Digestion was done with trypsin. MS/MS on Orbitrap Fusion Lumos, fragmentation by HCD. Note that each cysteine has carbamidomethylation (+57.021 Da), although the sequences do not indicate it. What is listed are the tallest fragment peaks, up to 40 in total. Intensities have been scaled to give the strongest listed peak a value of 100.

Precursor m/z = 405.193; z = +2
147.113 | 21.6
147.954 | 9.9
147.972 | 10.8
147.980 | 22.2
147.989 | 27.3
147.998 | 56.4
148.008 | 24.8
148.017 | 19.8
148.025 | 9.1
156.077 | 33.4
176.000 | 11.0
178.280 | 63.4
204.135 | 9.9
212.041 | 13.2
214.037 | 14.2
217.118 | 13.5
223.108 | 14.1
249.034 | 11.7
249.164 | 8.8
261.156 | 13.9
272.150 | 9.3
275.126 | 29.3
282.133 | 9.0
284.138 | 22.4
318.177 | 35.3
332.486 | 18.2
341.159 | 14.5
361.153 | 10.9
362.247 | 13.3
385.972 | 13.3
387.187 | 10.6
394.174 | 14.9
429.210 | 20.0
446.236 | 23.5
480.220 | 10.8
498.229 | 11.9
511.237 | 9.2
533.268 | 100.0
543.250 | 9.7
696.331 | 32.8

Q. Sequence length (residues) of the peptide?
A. The peptide has 8 residues.

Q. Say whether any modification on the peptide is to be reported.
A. Yes, acetylation on the N-terminus.

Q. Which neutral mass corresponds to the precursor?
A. The neutral mass is 808.371 Da, from (m/z − 1.00728) × 2.

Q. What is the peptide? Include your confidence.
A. [Acetyl]-AYSQGGGK
ID confidence: 0.99

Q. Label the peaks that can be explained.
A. 147.11: y(1)+, 204.14: y(2)+, 261.16: y(3)+, 318.18: y(4)+, 446.24: y(5)+, 533.27: y(6)+, 696.33: y(7)+, 429.21: y(5)-NH3+

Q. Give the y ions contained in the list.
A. y1, y2, y3, y4, y5, y6 and y7.